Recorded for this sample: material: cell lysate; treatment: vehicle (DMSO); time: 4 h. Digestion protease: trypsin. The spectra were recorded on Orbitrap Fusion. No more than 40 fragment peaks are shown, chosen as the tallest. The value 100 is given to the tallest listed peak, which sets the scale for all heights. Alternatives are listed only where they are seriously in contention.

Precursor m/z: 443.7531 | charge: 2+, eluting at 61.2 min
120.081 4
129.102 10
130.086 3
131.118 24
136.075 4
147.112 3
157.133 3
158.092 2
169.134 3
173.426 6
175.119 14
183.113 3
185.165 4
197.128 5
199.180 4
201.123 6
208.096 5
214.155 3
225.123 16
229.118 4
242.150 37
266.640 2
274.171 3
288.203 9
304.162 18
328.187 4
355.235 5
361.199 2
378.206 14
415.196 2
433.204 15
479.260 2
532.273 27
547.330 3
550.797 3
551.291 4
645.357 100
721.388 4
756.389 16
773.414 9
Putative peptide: LQLVEER, 0.99
Mods: none
Chemical formula: C38H67N11O13
Calculated mass: 885.4920 Da
Mass error: -0.4 ppm
Backbone bonds with an ion: 6 of 6
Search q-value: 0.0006
Precursor neutral mass: 885.492 Da
Order not fixed by the main ion series: none
Peak annotations:
ion	m/z
y(5)	645.357
b(2)	242.150
y(4)	532.273
y(2)	304.162
y(6)-NH3	756.389
b(2)-NH3	225.123
y(3)	433.204
y(1)	175.119
y(6)-H2O(2+)	378.206
y(6)	773.414
internal-VE-CO	201.123
b(3)	355.235
internal-VE	229.118
a(2)	214.155
y(4)(2+)	266.640
y(1)-NH3	158.092
y(3)-H2O	415.196